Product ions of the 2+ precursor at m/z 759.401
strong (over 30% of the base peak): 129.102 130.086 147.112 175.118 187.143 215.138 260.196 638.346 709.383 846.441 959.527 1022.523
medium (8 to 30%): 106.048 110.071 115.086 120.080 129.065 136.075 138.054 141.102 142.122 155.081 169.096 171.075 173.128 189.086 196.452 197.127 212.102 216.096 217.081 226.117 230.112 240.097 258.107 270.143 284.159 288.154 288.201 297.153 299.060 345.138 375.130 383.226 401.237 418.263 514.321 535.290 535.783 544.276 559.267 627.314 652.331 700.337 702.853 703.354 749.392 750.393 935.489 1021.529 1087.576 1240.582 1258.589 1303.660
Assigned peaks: y1 = 147.112 | y2 = 260.196 | y4 = 418.263 | y6 = 638.346 | y7 = 709.383 | y8 = 846.441 | y9 = 959.527 | y10 = 1087.576 | y12 = 1303.660 | y12++ = 652.331 | y13++ = 702.853 | b2 = 215.138 | b5 = 559.267 | b12 = 1258.589 | y1-H2O = 129.102 | y1-NH3 = 130.086 | y4-NH3 = 401.237 | y10-H2O++ = 535.290 | y10-NH3++ = 535.783 | b2-H2O = 197.127 | b3-H2O = 284.159 | b12-H2O = 1240.582 | a2 = 187.143 | p-H2O++ = 750.393 | internal AG = 129.065 | internal TS-H2O = 171.075 | internal TS = 189.086 | internal SE = 217.081 | internal EQ-CO = 230.112 | internal EQ-H2O = 240.097 | internal EQ = 258.107 | internal SEQ = 345.138 | imm(H) = 110.071 | imm(Y) = 136.075 | y13++ isotope = 703.354
Best hit: LTSEQIHAGYSALK
Reliability: near certain, 99%
Alternatives: none
Molecular formula: C67H108N18O22; Bond coverage: 10 of 13; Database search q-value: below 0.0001; Taxon: Sparus aurata; Measured neutral mass: 1516.787 Da

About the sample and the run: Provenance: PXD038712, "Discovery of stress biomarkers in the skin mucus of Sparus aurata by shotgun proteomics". Taxonomy: Sparus aurata. Experimental condition: material: skin mucus; treatment: hypoxia. Protease: trypsin. Instrument = Q Exactive.